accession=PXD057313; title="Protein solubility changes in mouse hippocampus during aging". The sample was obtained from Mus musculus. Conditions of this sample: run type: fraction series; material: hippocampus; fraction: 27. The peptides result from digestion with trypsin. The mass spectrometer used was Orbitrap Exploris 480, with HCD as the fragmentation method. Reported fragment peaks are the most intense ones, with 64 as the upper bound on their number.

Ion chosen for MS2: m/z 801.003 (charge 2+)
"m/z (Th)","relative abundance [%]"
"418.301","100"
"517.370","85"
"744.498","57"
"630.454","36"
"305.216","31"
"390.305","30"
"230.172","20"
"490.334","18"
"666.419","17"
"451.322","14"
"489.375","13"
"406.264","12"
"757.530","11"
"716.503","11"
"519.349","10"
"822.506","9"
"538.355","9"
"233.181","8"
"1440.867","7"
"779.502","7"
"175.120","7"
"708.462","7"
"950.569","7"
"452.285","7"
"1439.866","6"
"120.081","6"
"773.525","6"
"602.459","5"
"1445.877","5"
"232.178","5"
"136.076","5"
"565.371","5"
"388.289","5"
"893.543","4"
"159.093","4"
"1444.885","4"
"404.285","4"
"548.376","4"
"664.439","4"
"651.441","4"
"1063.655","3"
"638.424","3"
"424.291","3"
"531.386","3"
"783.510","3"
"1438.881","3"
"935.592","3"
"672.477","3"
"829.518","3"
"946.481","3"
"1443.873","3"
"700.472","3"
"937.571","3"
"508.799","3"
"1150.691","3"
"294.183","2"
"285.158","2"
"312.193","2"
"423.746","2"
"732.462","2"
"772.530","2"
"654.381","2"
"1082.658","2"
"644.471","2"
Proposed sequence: [+304.2071]-TLFINGISK[+304.2071] - very high
Mods: a TMTpro tag on the N-terminus and a TMTpro tag on K9
Molecular formula: C62[13C]14H127N13[15N]4O19
Monoisotopic mass: 1599.9845 Da
Backbone bonds with an ion: 8 of 8
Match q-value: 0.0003
Observed mass: 1599.991 Da
Order taken from the database: none
Marked peaks:
cleaved tag: 305.216
b(3): 666.419
y(1): 451.322
b(1): 406.264
b(2): 519.349
y(5): 822.506
y(2): 538.355
b(4): 779.502
y(4): 708.462
b(6): 950.569
imm. F: 120.081
b(5): 893.543
y(3): 651.441
b(7): 1063.655
a(3): 638.424
y(6): 935.592
b(8): 1150.691
y(7): 1082.658